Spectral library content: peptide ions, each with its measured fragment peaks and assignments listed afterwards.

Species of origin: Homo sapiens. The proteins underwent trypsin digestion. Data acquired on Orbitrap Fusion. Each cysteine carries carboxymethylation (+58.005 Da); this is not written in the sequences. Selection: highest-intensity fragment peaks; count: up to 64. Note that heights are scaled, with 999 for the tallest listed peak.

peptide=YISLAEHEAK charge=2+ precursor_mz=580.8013
110.07 70 immonium H
116.19 31
120.08 87
129.10 258 y1-18
130.09 73 y1-17
134.03 35
136.08 634 immonium Y
141.07 62
143.12 40
147.11 163 y1
157.85 32
159.74 34
173.13 66
175.12 88
181.06 51
181.10 64
183.12 36
187.14 48
199.07 36
199.11 62
201.12 97 y2-17
201.22 33
212.11 73
214.12 57
215.14 63
216.10 50
218.15 54 y2
243.14 48
244.14 34
249.16 953 a2
267.11 52 internal EH
277.16 200 b2
346.18 106 b3-18
347.20 56 y3
350.16 49
355.21 117
364.19 70 b3
389.21 155
442.73 133 y8^2
467.20 52
481.24 42
484.25 112 y4
528.28 46
537.39 139
538.26 42
557.01 121
560.94 81
571.30 120
613.30 62 y5
667.31 180 y6-17
671.33 63
674.35 53
684.34 258 y6
719.41 74
724.81 81
738.35 151
761.41 58
797.42 121 y7
803.39 55
866.44 61 y8-18
884.45 999 y8
917.49 48
934.52 50
997.54 93 y9
Confidence: 99%

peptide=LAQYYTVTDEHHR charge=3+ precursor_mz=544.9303
110.07 75 immonium H
129.10 80
136.08 672 immonium Y
147.11 56
157.13 589 a2
173.13 194 internal TV-28
173.49 350
175.12 339 y1
183.08 111
185.13 327 b2
192.10 55
200.10 260 internal AQ
201.12 86 internal TV
207.11 63
225.12 67 y3^2
237.12 77 internal YT-28
244.17 64
246.12 95
247.11 271 internal YT-18
251.10 127
264.13 171 internal QY-28
265.12 87 internal YT
274.12 90
292.13 128 internal QY
299.14 241 internal YY-28
312.18 298 y2
313.19 176 b3
327.14 119 internal YY
346.18 50
363.17 89 internal AQY
397.68 244 y6^2
410.17 98 internal YYT-18
428.19 78 internal YYT
447.22 195 y7^2
449.24 280 y3
477.56 157
477.89 199
488.74 112 y8-18^2
497.74 313 y8^2
513.81 59
521.21 170
535.76 46
539.22 85
570.27 99 y9-18^2
578.28 360 y4
579.28 399 y9^2
651.80 66 y10-18^2
652.30 100 b11-18^2
660.81 212 y10^2
685.39 64
693.31 330 y5
707.32 111
715.83 133 y11-18^2
716.33 395 y11-17^2
725.33 49
743.34 57
760.36 100 y12^2
794.36 999 y6
853.39 83
893.43 387 y7
976.46 54 y8-18
994.48 552 y8
1157.54 258 y9
1320.62 75 y10
Confidence: 99%